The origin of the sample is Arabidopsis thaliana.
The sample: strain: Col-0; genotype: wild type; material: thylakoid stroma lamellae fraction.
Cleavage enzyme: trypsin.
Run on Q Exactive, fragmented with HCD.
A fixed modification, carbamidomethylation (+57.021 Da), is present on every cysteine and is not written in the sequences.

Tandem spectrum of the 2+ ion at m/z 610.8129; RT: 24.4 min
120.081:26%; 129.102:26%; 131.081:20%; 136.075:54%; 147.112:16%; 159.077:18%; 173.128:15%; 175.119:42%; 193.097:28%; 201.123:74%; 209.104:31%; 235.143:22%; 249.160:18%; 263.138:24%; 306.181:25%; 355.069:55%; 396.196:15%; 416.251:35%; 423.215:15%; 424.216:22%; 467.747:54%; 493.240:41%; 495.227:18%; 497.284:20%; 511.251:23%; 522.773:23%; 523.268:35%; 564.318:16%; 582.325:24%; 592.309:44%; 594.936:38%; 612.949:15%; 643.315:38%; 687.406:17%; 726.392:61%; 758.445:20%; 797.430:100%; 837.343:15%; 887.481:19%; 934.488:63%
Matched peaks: 120.081 [immonium F], 131.081 [a2], 136.075 [immonium Y], 159.077 [b2], 175.119 [y1], 467.747 [y7++], 495.227 [b5], 523.268 [y8-NH3++], 726.392 [y5], 797.430 [y6], 934.488 [y7]
Candidate sequences: {"SAQHAYQLFR": "99%"}
Formula: C55H81N17O15
Theoretical neutral mass: 1219.6098 Da
Precursor mass error: +1.2 ppm
Share of listed intensity explained: 39%
Bonds covered: 5 of 9
Residues the ladder does not order: S1-A2, Y6-F9